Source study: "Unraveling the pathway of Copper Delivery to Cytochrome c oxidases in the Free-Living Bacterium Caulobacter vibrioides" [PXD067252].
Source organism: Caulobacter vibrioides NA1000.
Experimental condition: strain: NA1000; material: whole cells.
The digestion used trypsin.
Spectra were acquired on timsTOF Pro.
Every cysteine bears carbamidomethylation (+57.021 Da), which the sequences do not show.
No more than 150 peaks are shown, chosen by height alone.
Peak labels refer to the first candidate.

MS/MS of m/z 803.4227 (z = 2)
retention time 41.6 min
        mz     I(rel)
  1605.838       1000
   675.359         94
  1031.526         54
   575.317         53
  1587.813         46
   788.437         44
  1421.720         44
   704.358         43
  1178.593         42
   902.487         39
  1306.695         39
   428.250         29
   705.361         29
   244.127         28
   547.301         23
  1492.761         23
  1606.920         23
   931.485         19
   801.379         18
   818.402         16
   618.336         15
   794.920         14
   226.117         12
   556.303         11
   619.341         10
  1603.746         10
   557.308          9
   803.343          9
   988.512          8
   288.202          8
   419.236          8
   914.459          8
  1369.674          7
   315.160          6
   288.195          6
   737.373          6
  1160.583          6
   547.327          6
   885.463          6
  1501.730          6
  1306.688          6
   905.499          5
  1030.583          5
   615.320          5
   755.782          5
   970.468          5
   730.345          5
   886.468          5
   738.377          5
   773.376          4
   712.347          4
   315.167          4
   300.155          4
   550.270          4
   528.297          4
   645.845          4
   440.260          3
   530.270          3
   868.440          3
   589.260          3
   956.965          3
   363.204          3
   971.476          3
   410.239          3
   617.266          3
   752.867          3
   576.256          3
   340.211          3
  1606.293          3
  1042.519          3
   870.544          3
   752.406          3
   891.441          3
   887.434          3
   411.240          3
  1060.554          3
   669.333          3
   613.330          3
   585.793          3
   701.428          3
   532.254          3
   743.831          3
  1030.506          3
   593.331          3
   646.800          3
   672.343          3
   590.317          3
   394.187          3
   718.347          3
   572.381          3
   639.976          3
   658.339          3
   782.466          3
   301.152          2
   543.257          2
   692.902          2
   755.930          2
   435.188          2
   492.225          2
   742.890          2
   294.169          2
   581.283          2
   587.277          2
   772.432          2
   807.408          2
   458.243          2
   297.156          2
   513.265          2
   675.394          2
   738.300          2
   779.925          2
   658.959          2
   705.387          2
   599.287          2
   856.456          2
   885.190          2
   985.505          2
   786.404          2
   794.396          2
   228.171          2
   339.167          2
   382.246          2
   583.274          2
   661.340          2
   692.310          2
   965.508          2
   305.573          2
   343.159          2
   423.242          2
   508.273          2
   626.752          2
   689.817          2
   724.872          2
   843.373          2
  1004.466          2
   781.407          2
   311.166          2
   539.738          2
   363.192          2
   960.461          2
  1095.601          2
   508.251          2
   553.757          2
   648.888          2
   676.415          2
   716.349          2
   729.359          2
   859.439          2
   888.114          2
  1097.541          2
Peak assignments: 1605.84 = precursor | 675.36 = y_6 | 1031.53 = y_9 | 575.32 = b_5 | 788.44 = y_7 | 1421.72 = y_12 | 704.36 = b_6 | 1178.59 = y_10 | 902.49 = y_8 | 1306.70 = y_11 | 428.25 = b_4 | 705.36 = b_6 M+1 | 547.30 = y_4 | 1492.76 = y_13 | 931.49 = b_8 | 801.38 = b_7-NH3 | 818.40 = b_7 | 618.34 = y_5 | 794.92 = precursor-NH3^2 | 619.34 = y_5 M+1 | 988.51 = b_9 | 288.20 = y_2 | 419.24 = y_3 | 914.46 = b_8-NH3 | 1160.58 = y_10-H2O | 885.46 = y_8-NH3 | 886.47 = y_8-NH3 M+1 | 315.17 = internal ADK | 300.16 = b_3 | 530.27 = b_10^2 | 410.24 = b_4-H2O | 1042.52 = b_10-NH3 | 585.79 = b_11-NH3^2 | 658.34 = y_6-NH3 | 581.28 = y_10-NH3^2
Potential peptides:
1) LADKFENLGAQMIR: high
Elemental formula: C70H116N20O21S; Calculated monoisotopic mass: 1604.8345 Da; Mass error: -2.2 ppm; Explained intensity: 79%; Backbone bonds with an ion: 12 of 13; From protein: Chaperonin GroEL (groEL, B8H163); Position in protein: 62-75; Specificity: one end was not made by the enzyme; Order taken from the database: I13-R14